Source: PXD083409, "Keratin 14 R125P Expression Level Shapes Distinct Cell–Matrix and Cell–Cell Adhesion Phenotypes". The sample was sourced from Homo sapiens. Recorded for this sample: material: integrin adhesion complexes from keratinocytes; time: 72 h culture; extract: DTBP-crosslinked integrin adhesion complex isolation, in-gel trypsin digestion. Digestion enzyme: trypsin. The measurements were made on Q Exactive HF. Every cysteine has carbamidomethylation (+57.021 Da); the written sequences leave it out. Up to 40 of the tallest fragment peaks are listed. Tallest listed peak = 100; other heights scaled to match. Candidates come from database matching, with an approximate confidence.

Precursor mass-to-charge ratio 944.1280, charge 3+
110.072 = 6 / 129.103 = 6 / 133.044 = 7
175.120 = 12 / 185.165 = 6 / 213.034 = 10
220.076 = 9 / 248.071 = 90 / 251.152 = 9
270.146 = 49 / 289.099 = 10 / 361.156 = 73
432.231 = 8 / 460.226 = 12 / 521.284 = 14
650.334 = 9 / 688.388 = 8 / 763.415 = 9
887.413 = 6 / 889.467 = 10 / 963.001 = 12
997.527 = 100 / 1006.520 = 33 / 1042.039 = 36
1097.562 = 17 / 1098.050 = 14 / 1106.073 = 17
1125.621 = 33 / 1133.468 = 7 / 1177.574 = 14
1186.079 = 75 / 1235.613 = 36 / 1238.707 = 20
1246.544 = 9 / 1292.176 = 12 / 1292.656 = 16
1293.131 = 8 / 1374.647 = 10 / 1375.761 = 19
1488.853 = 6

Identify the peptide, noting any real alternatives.
SCLVCQASFCELHLKPHLEGAAFR
P(correct): 99%
Other candidates: nothing close

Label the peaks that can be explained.
997.53 y9 | 248.07 b2 | 1186.08 y20^2+ | 361.16 b3 | 1235.61 y21^2+ | 1042.04 y18^2+ | 1006.52 y17^2+ | 1125.62 y10 | 1238.71 y11 | 1375.76 y12 | 1106.07 y19^2+ | 1097.56 y19-17^2+ | 1177.57 y20-17^2+ | 521.28 y5 | 963.00 y16^2+ | 175.12 y1 | 460.23 b4 | 889.47 y15^2+ | 289.10 CQ internal | 251.15 LH internal | 763.42 y7 | 650.33 y6 | 220.08 a2 | 432.23 a4 | 688.39 y12^2+ | 133.04 Imm-C(cam) | 110.07 Imm-H | 1488.85 y13

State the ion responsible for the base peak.
For m/z 997.527, the assignment is y9: the last 9 residues (PHLEGAAFR), charge 1+.